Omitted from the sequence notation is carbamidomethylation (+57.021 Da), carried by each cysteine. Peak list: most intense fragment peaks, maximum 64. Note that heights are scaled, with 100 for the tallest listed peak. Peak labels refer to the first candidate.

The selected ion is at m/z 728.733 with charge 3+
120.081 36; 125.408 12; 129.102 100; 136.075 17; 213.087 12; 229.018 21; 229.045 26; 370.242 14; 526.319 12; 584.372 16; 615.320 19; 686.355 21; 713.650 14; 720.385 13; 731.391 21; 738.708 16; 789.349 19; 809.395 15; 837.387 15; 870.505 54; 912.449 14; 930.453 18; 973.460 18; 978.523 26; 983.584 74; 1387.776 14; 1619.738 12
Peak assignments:
  930.453 y(9)
  370.242 b(3) +KLQ
  584.372 b(5) +TL
  870.505 b(8) +ATN
  983.584 b(9) +L
  978.523 b(19) 2+
  912.449 y(9)-H2O
Candidate peptides:
1. KLQTLATNLLASEASDKGNLP - 90%
Formula: C94H162N26O33
Monoisotopic mass: 2183.1798 Da
Intensity explained: 33%
Precursor neutral mass: 2183.177 Da
Order not shown by the fragments: K1-Q3, T4-L5, A6-N8, L10-S12, E13-N19, L20-P21

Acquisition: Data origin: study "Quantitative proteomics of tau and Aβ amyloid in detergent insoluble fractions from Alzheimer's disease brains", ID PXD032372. Origin (species): Homo sapiens. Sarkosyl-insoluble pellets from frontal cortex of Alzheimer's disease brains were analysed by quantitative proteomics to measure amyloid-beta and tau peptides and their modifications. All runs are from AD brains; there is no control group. Experimental condition: material: frontal cortex; clinical group: Alzheimer's disease. The proteins were cleaved with Lys-N. Precursors were fragmented using HCD; instrument: Orbitrap Eclipse.